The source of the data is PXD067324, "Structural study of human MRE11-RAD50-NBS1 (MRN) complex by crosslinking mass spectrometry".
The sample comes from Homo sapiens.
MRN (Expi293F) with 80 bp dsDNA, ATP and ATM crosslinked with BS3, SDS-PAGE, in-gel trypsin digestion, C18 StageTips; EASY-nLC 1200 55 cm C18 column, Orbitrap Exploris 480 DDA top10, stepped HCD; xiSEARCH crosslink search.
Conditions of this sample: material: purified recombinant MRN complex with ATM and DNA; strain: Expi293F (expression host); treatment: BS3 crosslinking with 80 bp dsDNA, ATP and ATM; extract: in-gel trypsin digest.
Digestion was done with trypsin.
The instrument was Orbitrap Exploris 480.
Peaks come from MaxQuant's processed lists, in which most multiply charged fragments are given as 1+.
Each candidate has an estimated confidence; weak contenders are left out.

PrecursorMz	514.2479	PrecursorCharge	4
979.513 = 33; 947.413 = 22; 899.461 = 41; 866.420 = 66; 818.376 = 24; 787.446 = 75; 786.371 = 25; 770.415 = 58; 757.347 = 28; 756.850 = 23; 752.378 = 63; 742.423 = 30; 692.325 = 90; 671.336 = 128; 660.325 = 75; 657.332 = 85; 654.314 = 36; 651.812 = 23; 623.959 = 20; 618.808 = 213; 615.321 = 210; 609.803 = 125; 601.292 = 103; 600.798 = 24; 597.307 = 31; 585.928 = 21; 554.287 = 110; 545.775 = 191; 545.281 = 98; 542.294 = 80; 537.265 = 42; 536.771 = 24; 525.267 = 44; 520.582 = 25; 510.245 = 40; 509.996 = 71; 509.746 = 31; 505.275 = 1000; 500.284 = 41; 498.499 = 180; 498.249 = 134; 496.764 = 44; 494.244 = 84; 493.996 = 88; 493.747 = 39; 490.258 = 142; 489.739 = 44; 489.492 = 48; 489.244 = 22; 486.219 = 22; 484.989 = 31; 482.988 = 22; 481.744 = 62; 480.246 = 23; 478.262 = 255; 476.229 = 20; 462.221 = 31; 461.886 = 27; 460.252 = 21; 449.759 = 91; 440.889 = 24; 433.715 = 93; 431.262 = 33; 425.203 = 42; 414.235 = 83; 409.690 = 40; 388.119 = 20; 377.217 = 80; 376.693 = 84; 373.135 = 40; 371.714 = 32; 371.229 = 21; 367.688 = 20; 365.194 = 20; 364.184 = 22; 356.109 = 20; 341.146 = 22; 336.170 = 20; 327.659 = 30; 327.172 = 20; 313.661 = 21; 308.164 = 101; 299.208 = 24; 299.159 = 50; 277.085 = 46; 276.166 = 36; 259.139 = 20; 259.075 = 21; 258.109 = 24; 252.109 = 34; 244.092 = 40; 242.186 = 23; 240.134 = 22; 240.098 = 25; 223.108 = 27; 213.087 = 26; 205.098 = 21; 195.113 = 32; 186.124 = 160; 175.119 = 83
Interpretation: K[Carbamidomethyl]LDQEM[Oxidation]EQLNHHTTTR (0.60); or [Carbamidomethyl]-KLDQEM[Oxidation]EQLNHHTTTR (0.30)
Protein match: DNA repair protein RAD50 (RAD50, Q92878)
Protein positions: 520-535
Protein's organism: Homo sapiens
Peak labels for the leading candidate:
ion	m/z
y1	175.119
y2	276.166
y3	377.217
y4	478.262
y5	615.321
y5^2+	308.164
y6	752.378
y6^2+	376.693
y7	866.420
y7^2+	433.715
y8	979.513
y8^2+	490.258
y8^3+	327.172
y9^2+	554.287
y10^2+	618.808
y11^2+	692.325
y11^3+	461.886
y12^2+	756.850
y14^3+	585.928
b2	299.208
b3	414.235
b4	542.294
b5	671.336
b5^2+	336.170
b6	818.376
b6^2+	409.690
b7	947.413
y2-17	259.139
y4-18	460.252
y5-18	597.307
y5-18^2+	299.159
y6-18^2+	367.688
y7-17^2+	425.203
y8-17^2+	481.744
y9-18^2+	545.281
y9-17^2+	545.775
y10-18^2+	609.803
y11-64^2+	660.325
b4-17	525.267
b5-17	654.314
b5-17^2+	327.659
prec-64^4+	498.249
prec-18^4+	509.746
prec-17^4+	509.996
internal QE-18	240.098
internal DQ	244.092
internal NH	252.109
internal QE	258.109
internal EM[Oxidation]-18	259.075
internal EM[Oxidation]	277.085
internal LNH	365.194
internal DQE	373.135
internal LDQE	486.219
y11^3+ M+1	462.221
prec-64^4+ M+1	498.499
prec-17^4+ M+1	510.245
y12^2+ M+1	757.347